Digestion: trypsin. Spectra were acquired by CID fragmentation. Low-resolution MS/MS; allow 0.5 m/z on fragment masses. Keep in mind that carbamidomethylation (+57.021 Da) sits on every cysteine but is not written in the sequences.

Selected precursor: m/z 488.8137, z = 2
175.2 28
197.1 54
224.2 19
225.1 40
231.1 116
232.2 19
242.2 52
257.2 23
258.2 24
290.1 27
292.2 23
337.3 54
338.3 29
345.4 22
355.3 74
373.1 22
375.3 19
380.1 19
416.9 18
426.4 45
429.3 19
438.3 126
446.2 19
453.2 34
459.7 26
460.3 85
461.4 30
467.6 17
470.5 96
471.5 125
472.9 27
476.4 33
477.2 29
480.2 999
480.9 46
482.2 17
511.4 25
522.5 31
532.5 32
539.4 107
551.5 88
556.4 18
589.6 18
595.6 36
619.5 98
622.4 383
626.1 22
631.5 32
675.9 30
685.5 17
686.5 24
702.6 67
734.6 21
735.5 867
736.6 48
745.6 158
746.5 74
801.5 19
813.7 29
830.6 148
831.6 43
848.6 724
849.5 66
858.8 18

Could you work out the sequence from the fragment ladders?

Precursor m/z 488.8137 at 2+ works out to 975.613 Da neutral mass.

With water plus a proton (19.018) as the starting point, the y ladder from the C-terminus reads:
y? 438.3: +419.3 = residues not identified by this step
y? 551.5: +113.2 = L/I
y? 622.4: +70.9 = A
y? 735.5: +113.1 = L/I
y? 848.6: +113.1 = L/I
Intact peptide (MH+) less the final y ion: 128.0 = K/Q

b-ion series, N-terminus onward, starting at 1.007 (a proton):
b2 242.2: +241.2 = a gap consistent with K/Q + L/I
b3 355.3: +113.1 = L/I
b4 426.4: +71.1 = A
b5 539.4: +113.0 = L/I
b6 702.6: +163.2 = Y
b7 830.6: +128.0 = K/Q
Difference between MH+ less water and the last b ion: 128.0 = K/Q

Assigned peptide KLIALYQK, theoretical mass 975.612 Da. The steps do not tell L from I or K from Q, so the letters chosen there are not shown by the ladders.

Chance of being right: 99%
Peak labels:
480.2	precursor-H2O^2
735.5	y6
848.6	y7
622.4	y5
830.6	b7
438.3	y3
539.4	b5
551.5	y4
355.3	b3
702.6	b6
849.5	y7+i
337.3	b3-H2O
242.2	b2
736.6	y6+i
426.4	b4
225.1	b2-NH3
522.5	b5-NH3
813.7	b7-NH3
258.2	y2-NH3
257.2	y2-H2O
224.2	b2-H2O